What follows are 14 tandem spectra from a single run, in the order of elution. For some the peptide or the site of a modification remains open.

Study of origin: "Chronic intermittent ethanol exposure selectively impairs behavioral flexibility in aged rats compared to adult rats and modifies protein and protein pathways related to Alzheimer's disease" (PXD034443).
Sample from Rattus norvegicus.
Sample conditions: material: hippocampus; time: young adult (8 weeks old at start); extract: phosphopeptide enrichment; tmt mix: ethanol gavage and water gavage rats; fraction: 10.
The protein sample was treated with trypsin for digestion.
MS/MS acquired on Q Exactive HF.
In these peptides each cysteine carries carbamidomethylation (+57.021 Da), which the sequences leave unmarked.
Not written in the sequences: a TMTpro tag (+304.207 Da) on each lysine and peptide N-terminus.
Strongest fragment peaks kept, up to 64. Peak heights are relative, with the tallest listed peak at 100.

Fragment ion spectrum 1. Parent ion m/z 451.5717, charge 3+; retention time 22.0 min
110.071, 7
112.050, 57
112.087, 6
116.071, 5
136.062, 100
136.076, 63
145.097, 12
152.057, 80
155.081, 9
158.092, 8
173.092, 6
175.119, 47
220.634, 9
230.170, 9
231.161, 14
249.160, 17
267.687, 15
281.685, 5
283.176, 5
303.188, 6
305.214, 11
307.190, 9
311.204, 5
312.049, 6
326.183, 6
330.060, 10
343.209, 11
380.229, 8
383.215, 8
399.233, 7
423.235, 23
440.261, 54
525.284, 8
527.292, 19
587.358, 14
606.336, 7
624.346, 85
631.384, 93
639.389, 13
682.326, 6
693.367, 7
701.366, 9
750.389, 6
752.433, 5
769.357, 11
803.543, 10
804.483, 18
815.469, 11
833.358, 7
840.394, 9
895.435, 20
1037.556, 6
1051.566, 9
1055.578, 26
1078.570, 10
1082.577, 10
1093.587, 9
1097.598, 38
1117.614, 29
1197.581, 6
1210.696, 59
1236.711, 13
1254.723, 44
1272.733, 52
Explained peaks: 175.119 y1, 343.209 y3, 440.261 y4, 220.634 y4(2+), 527.292 y5, 624.346 y6, 231.161 b1(2+), 281.685 b2(2+), 158.092 y1-NH3, 326.183 y3-NH3, 423.235 y4-NH3, 606.336 y6-H2O, 693.367 y7-H3PO4, 631.384 b3-H3PO4, 815.469 b5-H3PO4, 895.435 b5-H2O, 701.366 a3, 112.087 R-NH3 immonium, 305.214 cleaved tag
Interpretation: RTS(ph)PSPPAR (98%)
Mods: phosphorylation on S3 | Share of listed intensity explained: 34% | Protein match: Coiled-coil domain containing 177 (Ccdc177, D4A8V2) | Protein positions: 203-211

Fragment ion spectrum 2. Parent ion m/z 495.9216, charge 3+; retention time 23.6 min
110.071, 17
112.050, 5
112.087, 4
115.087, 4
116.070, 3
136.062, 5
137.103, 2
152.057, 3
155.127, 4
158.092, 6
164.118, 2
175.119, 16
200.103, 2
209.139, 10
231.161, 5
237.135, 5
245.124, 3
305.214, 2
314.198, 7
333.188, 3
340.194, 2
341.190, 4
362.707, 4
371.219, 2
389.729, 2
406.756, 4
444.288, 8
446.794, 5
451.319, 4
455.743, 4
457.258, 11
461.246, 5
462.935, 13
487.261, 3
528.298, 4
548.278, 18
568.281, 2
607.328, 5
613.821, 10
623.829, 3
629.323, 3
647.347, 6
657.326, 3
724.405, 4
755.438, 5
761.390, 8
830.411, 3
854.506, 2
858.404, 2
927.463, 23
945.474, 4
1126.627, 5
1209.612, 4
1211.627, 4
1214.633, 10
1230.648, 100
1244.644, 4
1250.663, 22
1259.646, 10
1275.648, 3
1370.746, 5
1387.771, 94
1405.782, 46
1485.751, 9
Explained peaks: 175.119 y1, 333.188 y3, 461.246 y4, 548.278 y5, 647.347 y6, 761.390 y7, 231.161 b1(2+), 158.092 y1-NH3, 245.124 y2-NH3, 830.411 y8-H3PO4, 927.463 y9-H3PO4, 314.198 b3-H3PO4(2+), 371.219 b4-H3PO4(2+), 528.298 b7-H3PO4(2+), 568.281 b7-H2O(2+), 1126.627 b8-H3PO4, 607.328 b9-H3PO4(2+), 1485.751 precursor, 112.087 R-NH3 immonium, 305.214 cleaved tag
Interpretation: RPS(ph)NVSQASR (99%)
Mods: phosphorylation on S3 | Share of listed intensity explained: 23% | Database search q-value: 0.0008

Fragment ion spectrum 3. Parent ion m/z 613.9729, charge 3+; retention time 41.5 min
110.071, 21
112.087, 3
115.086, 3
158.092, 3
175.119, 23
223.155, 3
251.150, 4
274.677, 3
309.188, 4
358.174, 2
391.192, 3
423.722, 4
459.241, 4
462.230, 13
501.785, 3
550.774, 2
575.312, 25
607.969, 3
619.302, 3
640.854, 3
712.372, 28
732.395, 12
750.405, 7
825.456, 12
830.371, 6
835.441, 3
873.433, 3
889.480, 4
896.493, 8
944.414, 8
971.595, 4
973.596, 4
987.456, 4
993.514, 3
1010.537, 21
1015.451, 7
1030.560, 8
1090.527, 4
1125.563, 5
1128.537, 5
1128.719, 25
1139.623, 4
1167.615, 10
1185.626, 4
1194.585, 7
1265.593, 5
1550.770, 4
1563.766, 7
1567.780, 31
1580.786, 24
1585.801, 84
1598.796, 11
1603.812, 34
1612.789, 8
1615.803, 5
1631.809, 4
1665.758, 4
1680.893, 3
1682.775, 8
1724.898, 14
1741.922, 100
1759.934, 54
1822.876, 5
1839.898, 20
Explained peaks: 175.119 y1, 391.192 y3, 462.230 y4, 575.312 y5, 712.372 y6, 825.456 y7, 896.493 y8, 1010.537 y9, 1125.563 y10, 274.677 b2(2+), 358.174 b3(2+), 830.371 b4, 944.414 b5, 1015.451 b6, 1128.537 b7, 1265.593 b8, 158.092 y1-NH3, 993.514 y9-NH3, 1194.585 y11-H3PO4, 309.188 b3-H3PO4(2+), 732.395 b4-H3PO4, 423.722 b5-H3PO4(2+), 459.241 b6-H3PO4(2+), 1030.560 b7-H3PO4, 1167.615 b8-H3PO4, 640.854 b9-H3PO4(2+), 987.456 a6, 607.969 precursor-H2O(3+), 1839.898 precursor, 110.071 H immonium, 112.087 R-NH3 immonium
Interpretation: SRS(ph)DNALHLASER (90%); S(ph)RSDNALHLASER (10%)
These differ only in where the modification sits.
Mods: phosphorylation on S3 | Share of listed intensity explained: 37% | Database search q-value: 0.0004 | Protein match: Prickle planar cell polarity protein 2 (Prickle2, A0ABK0LLG8) | Protein positions: 696-708

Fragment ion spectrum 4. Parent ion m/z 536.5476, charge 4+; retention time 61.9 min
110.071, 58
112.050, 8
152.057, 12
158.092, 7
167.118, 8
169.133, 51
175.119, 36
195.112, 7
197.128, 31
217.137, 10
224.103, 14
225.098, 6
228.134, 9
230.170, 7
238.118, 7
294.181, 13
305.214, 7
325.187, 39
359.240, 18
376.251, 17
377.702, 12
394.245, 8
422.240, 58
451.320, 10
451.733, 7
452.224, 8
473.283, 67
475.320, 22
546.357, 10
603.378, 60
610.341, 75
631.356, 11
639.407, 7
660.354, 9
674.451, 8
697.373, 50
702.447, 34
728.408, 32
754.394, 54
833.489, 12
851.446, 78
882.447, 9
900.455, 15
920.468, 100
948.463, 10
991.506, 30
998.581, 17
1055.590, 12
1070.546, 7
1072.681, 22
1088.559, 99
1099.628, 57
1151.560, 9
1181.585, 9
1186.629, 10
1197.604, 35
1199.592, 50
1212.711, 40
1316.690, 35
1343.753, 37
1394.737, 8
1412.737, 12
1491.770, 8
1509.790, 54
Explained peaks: 451.320 y1, 473.283 y5(2+), 1197.604 y7, 376.251 b1, 475.320 b2, 546.357 b3, 603.378 b4, 702.447 b5, 833.489 b6, 998.581 y6-H2O, 1099.628 y7-H3PO4, 1212.711 y8-H3PO4, 1343.753 y9-H3PO4, 674.451 a5, 228.134 internal VAG, 110.071 H immonium, 305.214 cleaved tag
Interpretation: AVAGVMIT(ph)ASHNRK (50%); AVAGVMITAS(ph)HNRK (50%)
These differ only in where the modification sits.
Protein match: RCG40012, isoform CRA_a (Pgm2l1, A6I6M0) | Protein positions: 166-179

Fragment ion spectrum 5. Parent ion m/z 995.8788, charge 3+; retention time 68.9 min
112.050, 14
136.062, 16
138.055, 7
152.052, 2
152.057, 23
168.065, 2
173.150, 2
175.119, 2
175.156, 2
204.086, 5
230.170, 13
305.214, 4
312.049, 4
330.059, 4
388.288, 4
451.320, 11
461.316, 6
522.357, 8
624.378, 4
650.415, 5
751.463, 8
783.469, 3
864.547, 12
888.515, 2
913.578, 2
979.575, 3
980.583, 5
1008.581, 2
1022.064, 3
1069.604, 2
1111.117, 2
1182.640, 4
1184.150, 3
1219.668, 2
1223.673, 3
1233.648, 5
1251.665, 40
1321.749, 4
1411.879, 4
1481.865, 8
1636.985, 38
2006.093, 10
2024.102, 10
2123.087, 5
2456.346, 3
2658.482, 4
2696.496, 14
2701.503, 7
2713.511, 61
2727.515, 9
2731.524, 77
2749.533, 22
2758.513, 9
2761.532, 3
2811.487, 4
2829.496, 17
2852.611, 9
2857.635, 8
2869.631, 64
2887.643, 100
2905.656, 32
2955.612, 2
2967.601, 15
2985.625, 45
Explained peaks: 451.320 y1, 522.357 y2, 650.415 y3, 751.463 y4, 864.547 y5, 979.575 y6, 1411.879 y7, 1636.985 y9, 461.316 b1, 624.378 b2, 1008.581 b6, 1182.640 b8, 1251.665 b9-H3PO4, 2024.102 b13-H3PO4, 980.583 a6, 2985.625 precursor, 305.214 cleaved tag
Interpretation: RYPSSISSS(ph)PQKDLTQAK (98%)
Mods: phosphorylation on S9 | Share of listed intensity explained: 26% | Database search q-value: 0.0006

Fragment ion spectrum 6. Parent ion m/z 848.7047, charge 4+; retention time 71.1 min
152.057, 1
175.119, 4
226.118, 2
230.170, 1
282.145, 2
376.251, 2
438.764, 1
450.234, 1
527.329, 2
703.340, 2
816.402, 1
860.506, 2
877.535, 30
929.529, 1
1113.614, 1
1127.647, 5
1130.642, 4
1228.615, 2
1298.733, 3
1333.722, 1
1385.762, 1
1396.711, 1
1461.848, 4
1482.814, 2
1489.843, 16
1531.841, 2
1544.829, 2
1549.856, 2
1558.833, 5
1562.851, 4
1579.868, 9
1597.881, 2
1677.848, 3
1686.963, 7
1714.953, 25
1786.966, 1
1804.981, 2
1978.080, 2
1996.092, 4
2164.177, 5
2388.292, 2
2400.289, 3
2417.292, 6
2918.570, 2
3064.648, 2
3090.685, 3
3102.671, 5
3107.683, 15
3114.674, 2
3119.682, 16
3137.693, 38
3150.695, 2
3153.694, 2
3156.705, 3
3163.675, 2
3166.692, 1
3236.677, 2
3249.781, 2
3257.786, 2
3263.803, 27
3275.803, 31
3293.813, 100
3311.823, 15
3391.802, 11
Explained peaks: 175.119 y1, 527.329 y5, 877.535 y8, 1228.615 y11, 1396.711 y13, 1677.848 y16, 376.251 b1, 438.764 b6(2+), 1127.647 b9, 1489.843 b13, 1714.953 b15, 1996.092 b18, 2164.177 b20, 860.506 y8-NH3, 1130.642 y11-H3PO4, 1298.733 y13-H3PO4, 1385.762 y14-H3PO4, 1482.814 y15-H3PO4, 1579.868 y16-H3PO4, 1804.981 y18-H3PO4, 2918.570 y30-H3PO4, 1978.080 b18-H2O, 2417.292 b23-H3PO4, 3119.682 b30-H3PO4, 1461.848 a13, 1686.963 a15, 3391.802 precursor, 282.145 internal PPS, 450.234 internal PPSPA
Interpretation: AATATRPPGPPPAPQPPSPAPSS(ph)PPRPALAR (75%); AATATRPPGPPPAPQPPSPAPS(ph)SPPRPALAR (15%)
These differ only in where the modification sits.

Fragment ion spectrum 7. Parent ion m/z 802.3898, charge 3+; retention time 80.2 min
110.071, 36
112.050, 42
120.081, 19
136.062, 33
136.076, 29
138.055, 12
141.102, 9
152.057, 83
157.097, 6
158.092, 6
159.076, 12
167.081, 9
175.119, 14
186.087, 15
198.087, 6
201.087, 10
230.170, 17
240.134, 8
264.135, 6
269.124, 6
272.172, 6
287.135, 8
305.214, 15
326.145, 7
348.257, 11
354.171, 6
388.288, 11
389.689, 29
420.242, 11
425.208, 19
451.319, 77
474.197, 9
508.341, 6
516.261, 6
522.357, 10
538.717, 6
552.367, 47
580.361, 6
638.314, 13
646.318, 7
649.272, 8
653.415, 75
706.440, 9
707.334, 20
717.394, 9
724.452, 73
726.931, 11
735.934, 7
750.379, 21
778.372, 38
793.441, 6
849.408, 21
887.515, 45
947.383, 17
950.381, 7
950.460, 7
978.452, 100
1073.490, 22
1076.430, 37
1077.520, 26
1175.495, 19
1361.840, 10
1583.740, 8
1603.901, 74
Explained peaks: 451.319 y1, 552.367 y2, 653.415 y3, 724.452 y4, 887.515 y5, 420.242 b1, 638.314 b3, 947.383 b6, 1076.430 b7, 1175.495 b8, 706.440 y4-H2O, 707.334 b4-H3PO4, 778.372 b5-H3PO4, 849.408 b6-H3PO4, 978.452 b7-H3PO4, 1077.520 b8-H3PO4, 1583.740 b13-H3PO4, 157.097 internal VG, 158.092 internal GQ-CO, 159.076 internal GT, 186.087 internal GQ, 201.087 internal AE, 269.124 internal TGQ-H2O, 287.135 internal TGQ, 136.076 Y immonium, 305.214 cleaved tag
Interpretation: DSMS(ph)AAEVGTGQYATTK (98%)
Mods: phosphorylation on S4 | Share of listed intensity explained: 55% | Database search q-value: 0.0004 | Protein match: Erythrocyte membrane protein band 4.1-like 3 (Epb41l3, A6KF70) | Protein positions: 462-478

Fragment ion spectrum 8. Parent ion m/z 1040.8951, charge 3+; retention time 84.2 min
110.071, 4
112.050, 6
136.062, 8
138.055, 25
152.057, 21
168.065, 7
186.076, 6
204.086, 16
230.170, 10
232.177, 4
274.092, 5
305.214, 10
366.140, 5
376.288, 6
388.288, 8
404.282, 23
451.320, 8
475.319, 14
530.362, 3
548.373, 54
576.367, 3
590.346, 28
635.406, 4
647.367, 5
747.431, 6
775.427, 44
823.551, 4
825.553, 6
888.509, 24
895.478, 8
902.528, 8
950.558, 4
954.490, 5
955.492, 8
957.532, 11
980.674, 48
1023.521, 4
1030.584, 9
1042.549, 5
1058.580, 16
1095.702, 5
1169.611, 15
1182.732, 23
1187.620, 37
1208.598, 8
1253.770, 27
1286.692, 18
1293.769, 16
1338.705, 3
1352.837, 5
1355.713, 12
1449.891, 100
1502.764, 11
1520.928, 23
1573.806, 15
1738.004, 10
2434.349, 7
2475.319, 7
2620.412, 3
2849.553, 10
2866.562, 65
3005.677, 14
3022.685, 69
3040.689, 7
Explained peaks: 451.320 y1, 548.373 y2, 980.674 y3, 1095.702 y4, 1182.732 y5, 1253.770 y6, 1352.837 y7, 1449.891 y8, 1520.928 y9, 404.282 b1, 475.319 b2, 590.346 b3, 647.367 b4, 775.427 b5, 888.509 b6, 530.362 y2-H2O, 957.532 b7-H3PO4, 1058.580 b8-H3PO4, 1187.620 b9-H3PO4, 1286.692 b10-H3PO4, 1502.764 b12-H3PO4, 1573.806 b13-H3PO4, 2475.319 b19-H3PO4, 376.288 a1, 747.431 a5, 902.528 internal PVASDK, 305.214 cleaved tag
Interpretation: VADGQIS(ph)TEVSEAPVASDKPK (70%); VADGQIST(ph)EVSEAPVASDKPK (30%)
These differ only in where the modification sits.
Protein match: Sodium- and chloride-dependent GABA transporter 1 (Slc6a1, P23978) | Protein positions: 8-28

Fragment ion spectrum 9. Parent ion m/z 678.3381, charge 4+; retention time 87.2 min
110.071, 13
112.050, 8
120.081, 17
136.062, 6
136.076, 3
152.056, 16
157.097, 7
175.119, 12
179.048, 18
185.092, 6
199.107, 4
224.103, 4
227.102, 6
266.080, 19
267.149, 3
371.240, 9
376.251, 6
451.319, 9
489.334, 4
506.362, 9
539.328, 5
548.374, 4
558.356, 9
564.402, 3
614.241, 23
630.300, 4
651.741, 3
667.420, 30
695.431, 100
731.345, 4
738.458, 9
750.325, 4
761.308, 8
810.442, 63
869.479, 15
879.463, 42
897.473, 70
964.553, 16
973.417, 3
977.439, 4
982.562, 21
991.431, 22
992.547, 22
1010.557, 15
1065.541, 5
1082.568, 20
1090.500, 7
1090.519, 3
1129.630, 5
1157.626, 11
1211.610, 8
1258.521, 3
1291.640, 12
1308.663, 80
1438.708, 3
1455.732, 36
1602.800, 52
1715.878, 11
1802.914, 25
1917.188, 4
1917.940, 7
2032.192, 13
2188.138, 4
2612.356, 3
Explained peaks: 175.119 y1, 371.240 y3, 695.431 y6, 1082.568 y10, 1211.610 y11, 1308.663 y12, 1455.732 y13, 1602.800 y14, 1715.878 y15, 1802.914 y16, 1917.940 y17, 376.251 b1, 489.334 b2, 1065.541 y10-NH3, 1291.640 y12-NH3, 1438.708 y13-NH3, 558.356 b3-H3PO4, 810.442 b5-H3PO4, 897.473 b6-H3PO4, 977.439 b6-H2O, 1010.557 b7-H3PO4, 1090.519 b7-H2O, 1157.626 b8-H3PO4, 199.107 internal PE-CO, 227.102 internal PE, 614.241 internal PESGQD, 110.071 H immonium, 120.081 F immonium
Interpretation: ALS(ph)HDSIFFPESGQDPARPVR (99%)
Mods: phosphorylation on S3 | Share of listed intensity explained: 63% | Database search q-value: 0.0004 | Protein match: CRACD like (Cracdl, A0A8I6AQQ3) | Protein positions: 117-137

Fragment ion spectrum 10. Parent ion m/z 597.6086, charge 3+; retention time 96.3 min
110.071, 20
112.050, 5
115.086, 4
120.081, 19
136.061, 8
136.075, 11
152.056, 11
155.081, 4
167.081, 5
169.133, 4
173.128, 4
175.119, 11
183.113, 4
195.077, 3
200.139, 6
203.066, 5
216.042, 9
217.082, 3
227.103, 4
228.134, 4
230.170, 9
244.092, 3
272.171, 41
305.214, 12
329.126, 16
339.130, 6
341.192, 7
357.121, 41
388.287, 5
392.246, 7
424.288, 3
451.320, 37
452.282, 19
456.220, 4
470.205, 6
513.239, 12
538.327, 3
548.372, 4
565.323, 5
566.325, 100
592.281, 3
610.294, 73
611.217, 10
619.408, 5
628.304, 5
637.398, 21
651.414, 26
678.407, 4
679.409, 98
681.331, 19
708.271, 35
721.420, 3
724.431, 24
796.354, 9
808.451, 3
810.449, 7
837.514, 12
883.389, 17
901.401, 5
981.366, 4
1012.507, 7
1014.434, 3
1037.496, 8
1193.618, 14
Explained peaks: 175.119 y1, 272.171 y2, 611.217 y5, 708.271 y6, 981.366 y9, 452.282 b1, 566.325 b2, 679.409 b3, 810.449 b4, 1012.507 b6, 341.192 y3-H3PO4, 456.220 y4-H3PO4, 513.239 y5-H3PO4, 610.294 y6-H3PO4, 681.331 y7-H3PO4, 796.354 y8-H3PO4, 883.389 y9-H3PO4, 1014.434 y10-H3PO4, 424.288 a1, 538.327 a2, 651.414 a3, 155.081 internal PG, 200.139 internal NL-CO, 203.066 internal SD, 228.134 internal NL, 120.081 F immonium, 305.214 cleaved tag
Interpretation: FNLMSDAPGDS(ph)PR (99%)
Mods: phosphorylation on S11 | Share of listed intensity explained: 62% | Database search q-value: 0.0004

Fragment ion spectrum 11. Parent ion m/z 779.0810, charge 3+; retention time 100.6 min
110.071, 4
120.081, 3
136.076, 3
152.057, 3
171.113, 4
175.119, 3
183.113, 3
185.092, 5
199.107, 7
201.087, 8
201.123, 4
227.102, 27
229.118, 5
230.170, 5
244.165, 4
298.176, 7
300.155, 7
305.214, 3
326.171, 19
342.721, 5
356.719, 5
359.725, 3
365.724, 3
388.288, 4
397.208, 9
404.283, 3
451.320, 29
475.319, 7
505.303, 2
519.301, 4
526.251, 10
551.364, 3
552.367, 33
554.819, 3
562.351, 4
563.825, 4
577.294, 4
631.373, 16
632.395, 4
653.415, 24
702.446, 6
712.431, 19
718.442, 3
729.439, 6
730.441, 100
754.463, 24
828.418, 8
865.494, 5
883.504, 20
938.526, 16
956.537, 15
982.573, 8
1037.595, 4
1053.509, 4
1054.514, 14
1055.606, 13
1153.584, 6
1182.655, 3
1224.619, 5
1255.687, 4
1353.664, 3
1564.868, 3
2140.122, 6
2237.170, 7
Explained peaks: 451.320 y1, 552.367 y2, 653.415 y3, 754.463 y4, 883.504 y5, 982.573 y6, 1182.655 y8, 475.319 b2, 562.351 b3, 828.418 b5, 1054.514 b7, 1153.584 b8, 1224.619 b9, 1353.664 b10, 865.494 y5-H2O, 631.373 b4-H3PO4, 730.441 b5-H3PO4, 956.537 b7-H3PO4, 1055.606 b8-H3PO4, 1255.687 b10-H3PO4, 171.113 internal VA, 183.113 internal LS-H2O, 199.107 internal PE-CO, 201.087 internal AE, 201.123 internal LS, 227.102 internal PE, 229.118 internal EV, 300.155 internal EVA, 326.171 internal VPE, 397.208 internal PEVA, 526.251 internal PEVAE, 305.214 cleaved tag
Interpretation: GLSS(ph)VPEVAEVETTTK (98%)
Mods: phosphorylation on S4 | Share of listed intensity explained: 74% | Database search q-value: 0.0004 | Protein match: Microtubule-associated protein 2 (Map2, P15146) | Protein positions: 1021-1036

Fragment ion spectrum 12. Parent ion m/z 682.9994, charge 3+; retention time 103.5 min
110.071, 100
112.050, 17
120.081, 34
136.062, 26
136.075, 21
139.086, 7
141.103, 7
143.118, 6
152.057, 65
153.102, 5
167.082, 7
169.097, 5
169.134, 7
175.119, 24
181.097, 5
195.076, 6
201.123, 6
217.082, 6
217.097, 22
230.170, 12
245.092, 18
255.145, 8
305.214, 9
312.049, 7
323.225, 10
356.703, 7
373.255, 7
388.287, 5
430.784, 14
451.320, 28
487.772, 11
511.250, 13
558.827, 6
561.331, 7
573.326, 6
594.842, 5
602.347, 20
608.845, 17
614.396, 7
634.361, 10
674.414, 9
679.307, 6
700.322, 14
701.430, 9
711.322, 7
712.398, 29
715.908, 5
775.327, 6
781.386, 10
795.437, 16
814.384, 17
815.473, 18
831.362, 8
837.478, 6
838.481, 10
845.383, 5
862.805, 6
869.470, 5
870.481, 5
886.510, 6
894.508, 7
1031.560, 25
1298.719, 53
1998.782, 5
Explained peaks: 175.119 y1, 373.255 y3, 614.396 y5, 701.430 y6, 815.473 y7, 886.510 y8, 700.322 b3, 831.362 b4, 602.347 b3-H3PO4, 305.214 cleaved tag
Interpretation: S(ph)LDMTDNANSQLVVR (90%)
Mods: phosphorylation on S1 | Share of listed intensity explained: 14% | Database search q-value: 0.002 | Protein match: Rho guanine nucleotide exchange factor 7 (Arhgef7, A0A8I6AP31) | Protein positions: 223-237

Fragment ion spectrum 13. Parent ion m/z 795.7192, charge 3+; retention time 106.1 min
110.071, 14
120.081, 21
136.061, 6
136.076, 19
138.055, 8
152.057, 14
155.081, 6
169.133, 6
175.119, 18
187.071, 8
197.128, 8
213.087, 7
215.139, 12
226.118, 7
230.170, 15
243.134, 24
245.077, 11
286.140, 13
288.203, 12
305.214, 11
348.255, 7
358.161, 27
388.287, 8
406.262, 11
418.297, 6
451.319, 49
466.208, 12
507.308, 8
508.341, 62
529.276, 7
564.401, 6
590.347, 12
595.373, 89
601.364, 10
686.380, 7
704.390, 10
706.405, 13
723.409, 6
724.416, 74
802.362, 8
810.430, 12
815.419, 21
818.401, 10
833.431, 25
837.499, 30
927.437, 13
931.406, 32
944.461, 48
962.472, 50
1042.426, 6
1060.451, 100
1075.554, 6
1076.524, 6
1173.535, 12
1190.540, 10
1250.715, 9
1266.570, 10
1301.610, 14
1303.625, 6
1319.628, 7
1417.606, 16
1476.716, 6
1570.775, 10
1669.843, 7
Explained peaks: 451.319 y1, 508.341 y2, 595.373 y3, 724.416 y4, 837.499 y5, 406.262 b1, 507.308 b2, 802.362 b4, 931.406 b5, 1060.451 b6, 1173.535 b7, 1417.606 b9, 706.405 y4-H2O, 590.347 b3-H3PO4, 704.390 b4-H3PO4, 833.431 b5-H3PO4, 962.472 b6-H3PO4, 1075.554 b7-H3PO4, 1319.628 b9-H3PO4, 215.139 internal EL-CO, 243.134 internal EL, 245.077 internal ED, 358.161 internal LED, 305.214 cleaved tag
Interpretation: TTT(ph)NEELEDMLESGK (90%); TT(ph)TNEELEDMLESGK (5%)
These differ only in where the modification sits.
Mods: phosphorylation on T3 | Share of listed intensity explained: 61% | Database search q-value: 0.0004 | Protein match: Syntaxin-1B (Stx1b, P61265) | Protein positions: 158-172

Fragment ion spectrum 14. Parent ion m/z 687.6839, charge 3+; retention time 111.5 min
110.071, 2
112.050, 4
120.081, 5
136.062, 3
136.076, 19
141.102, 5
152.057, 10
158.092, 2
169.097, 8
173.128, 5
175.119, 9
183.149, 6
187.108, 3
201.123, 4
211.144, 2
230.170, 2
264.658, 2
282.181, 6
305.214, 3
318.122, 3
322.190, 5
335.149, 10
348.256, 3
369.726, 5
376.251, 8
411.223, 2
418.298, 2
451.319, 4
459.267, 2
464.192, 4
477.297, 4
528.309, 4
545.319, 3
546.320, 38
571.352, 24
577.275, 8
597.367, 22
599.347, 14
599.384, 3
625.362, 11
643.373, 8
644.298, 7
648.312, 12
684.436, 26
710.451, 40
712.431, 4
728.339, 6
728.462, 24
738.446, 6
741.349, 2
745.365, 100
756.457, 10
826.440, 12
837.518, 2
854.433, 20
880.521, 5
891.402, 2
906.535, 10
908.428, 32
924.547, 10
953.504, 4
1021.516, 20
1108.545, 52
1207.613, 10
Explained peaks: 175.119 y1, 335.149 y2, 464.192 y3, 577.275 y4, 648.312 y5, 745.365 y6, 908.428 y7, 1021.516 y8, 1108.545 y9, 1207.613 y10, 376.251 b1, 477.297 b2, 644.298 b3, 741.349 b4, 854.433 b5, 953.504 b6, 158.092 y1-NH3, 318.122 y2-NH3, 728.339 y6-NH3, 891.402 y7-NH3, 546.320 b3-H3PO4, 643.373 b4-H3PO4, 756.457 b5-H3PO4, 348.256 a1, 826.440 a5, 141.102 internal PA-CO, 169.097 internal PA, 173.128 internal SL-CO, 183.149 internal PL-CO, 187.108 internal VS, 201.123 internal SL, 211.144 internal PL, 282.181 internal PAL, 411.223 internal PALE, 136.076 Y immonium, 305.214 cleaved tag
Interpretation: ATS(ph)PLVSLYPALECR (98%)
Mods: phosphorylation on S3 | Share of listed intensity explained: 64% | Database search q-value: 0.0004 | Protein match: OTU domain-containing protein 5 (Otud5, Q2YDU3) | Protein positions: 501-515